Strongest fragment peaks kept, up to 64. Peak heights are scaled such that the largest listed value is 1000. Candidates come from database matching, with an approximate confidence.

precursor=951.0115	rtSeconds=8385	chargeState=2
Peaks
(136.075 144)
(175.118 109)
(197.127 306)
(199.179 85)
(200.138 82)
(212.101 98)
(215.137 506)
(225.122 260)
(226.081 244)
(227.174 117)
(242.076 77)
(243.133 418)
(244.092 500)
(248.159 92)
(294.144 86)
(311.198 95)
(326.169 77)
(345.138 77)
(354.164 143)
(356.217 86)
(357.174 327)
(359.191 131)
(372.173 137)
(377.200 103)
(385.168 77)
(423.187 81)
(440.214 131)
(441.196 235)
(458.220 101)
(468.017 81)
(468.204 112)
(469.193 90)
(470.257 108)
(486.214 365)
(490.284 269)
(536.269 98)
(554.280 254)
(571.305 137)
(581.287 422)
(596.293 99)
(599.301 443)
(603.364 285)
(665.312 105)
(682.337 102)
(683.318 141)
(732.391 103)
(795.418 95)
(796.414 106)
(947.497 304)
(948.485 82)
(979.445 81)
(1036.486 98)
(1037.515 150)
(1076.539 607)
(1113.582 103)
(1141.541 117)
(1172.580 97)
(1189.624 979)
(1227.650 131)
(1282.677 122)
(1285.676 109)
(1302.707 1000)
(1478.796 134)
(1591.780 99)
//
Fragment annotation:
y2 +TK	248.159
y3 +E	377.200
y4 +L	490.284
y5 +L	603.364
y8 +NTE	947.497
y9 +E	1076.539
y10 +L	1189.624
y11 +I	1302.707
b2 +EL	243.133
b3 +E	372.173
b4 +N	486.214
b5 +I	599.301
y3-H2O	359.191
y11-NH3	1285.676
b2-H2O	225.122
b3-H2O	354.164
b4-H2O	468.204
b4-NH3	469.193
b5-H2O	581.287
a2	215.137
a4	458.220
a5	571.305
int II-CO	199.179
int EN-H2O	226.081
int II	227.174
int EN	244.092
int ENT	345.138
int ILE	356.217
int LEN	357.174
int LENI	470.257
Possible peptides:
1) ELENIILENTELLETK - 99%
PTMs: none
Elemental formula: C83H141N19O31
Calculated mass: 1900.0041 Da
Mass error: +2.3 ppm
Cleavages seen: 11 of 15
Species: Mytilus edulis
Neutral mass: 1900.008 Da
Stretches of unproven order: E1-L2, N9-E11, T15-K16

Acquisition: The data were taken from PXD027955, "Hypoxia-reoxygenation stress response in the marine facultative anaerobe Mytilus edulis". The sample originates from Mytilus edulis. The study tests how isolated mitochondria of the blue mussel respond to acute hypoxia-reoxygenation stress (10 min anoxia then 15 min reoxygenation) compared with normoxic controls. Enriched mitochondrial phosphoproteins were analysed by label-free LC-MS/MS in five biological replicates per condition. Experimental condition: material: digestive gland mitochondria; extract: phosphoprotein enrichment; treatment: hypoxia-reoxygenation (10 min anoxia, 15 min reoxygenation). Peptides were generated by digestion with trypsin. The mass spectrometer was Q Exactive.